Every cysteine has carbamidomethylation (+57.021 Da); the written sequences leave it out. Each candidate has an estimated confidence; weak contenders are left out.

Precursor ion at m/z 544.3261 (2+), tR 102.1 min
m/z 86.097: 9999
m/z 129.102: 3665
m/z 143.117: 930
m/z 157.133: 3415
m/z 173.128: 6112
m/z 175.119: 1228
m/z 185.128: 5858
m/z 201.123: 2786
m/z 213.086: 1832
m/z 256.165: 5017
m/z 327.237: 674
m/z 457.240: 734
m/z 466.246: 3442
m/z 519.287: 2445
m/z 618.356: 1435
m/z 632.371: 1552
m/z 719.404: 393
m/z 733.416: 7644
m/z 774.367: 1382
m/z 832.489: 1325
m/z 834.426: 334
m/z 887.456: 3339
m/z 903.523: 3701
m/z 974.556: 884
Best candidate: IAAVTLTGSVR (high, 99%)
Chemical formula: C47H86N14O15
Precursor error: -1.9 ppm
Intensity explained: 74%
Bond coverage: 7 of 10
Source protein: NAD+-dependent succinate semialdehyde dehydrogenase (sad-II, Q88I50)
Residues: 204-214
Observed mass: 1086.638 Da
Order taken from the database: T7-V10
What each peak is: 86.097 -> imm(L/I), 733.416 -> y7, 173.128 -> internal VT-CO, 185.128 -> b2, 256.165 -> b3, 903.523 -> y9, 157.133 -> a2, 201.123 -> internal VT, 519.287 -> y5, 632.371 -> y6, 832.489 -> y8, 175.119 -> y1, 974.556 -> y10

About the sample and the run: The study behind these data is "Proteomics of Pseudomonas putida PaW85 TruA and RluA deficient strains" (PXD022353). The sample was sourced from Pseudomonas putida KT2440. Peptides were produced with trypsin as the protease. Which instrument? LTQ Orbitrap XL.